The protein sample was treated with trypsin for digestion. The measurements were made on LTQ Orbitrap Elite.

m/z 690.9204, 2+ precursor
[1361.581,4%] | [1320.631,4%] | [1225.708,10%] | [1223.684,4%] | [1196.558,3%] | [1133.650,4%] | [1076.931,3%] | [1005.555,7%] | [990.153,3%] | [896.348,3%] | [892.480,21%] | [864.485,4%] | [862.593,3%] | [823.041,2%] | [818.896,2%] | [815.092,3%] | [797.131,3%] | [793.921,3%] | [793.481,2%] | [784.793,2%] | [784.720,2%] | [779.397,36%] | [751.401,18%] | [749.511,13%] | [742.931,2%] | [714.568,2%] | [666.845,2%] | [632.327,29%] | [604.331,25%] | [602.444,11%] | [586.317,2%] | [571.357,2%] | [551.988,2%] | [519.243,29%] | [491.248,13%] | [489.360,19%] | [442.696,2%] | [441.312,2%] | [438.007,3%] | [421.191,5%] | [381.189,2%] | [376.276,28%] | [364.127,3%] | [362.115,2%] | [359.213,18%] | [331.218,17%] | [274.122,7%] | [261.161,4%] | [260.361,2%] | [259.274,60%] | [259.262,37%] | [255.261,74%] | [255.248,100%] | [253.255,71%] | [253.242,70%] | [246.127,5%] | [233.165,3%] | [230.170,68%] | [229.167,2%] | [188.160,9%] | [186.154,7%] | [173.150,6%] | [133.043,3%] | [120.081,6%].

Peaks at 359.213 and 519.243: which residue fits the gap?
The step is 160.030; cysteine (C) with carbamidomethylation has residue mass 160.031 and matches it.

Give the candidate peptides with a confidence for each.
[TMT6plex]-EC[Carbamidomethyl]LFLIK[TMT6plex]
Probability: 0.98

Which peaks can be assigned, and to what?
intact tag (230.170); b4 (779.397); b2 (519.243); b3 (632.327); y1 (376.276); a3 (604.331); b5 (892.480); y2 (489.360); b1 (359.213); a4 (751.401); a1 (331.218); a2 (491.248); y4 (749.511); y3 (602.444); b6 (1005.555); immonium F (120.081); int. C[Carbamidomethyl]LF (421.191); a5 (864.485); immonium C(cam) (133.043); y5 (862.593)

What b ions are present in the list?
b1, b2, b3, b4, b5 and b6.

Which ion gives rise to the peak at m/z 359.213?
m/z 359.213 is identified as b1, representing the first residue (E), charge 1+.

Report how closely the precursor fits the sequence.
m/z (calc) = 690.9199; error = +0.7 ppm.

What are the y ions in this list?
y1, y2, y3, y4 and y5.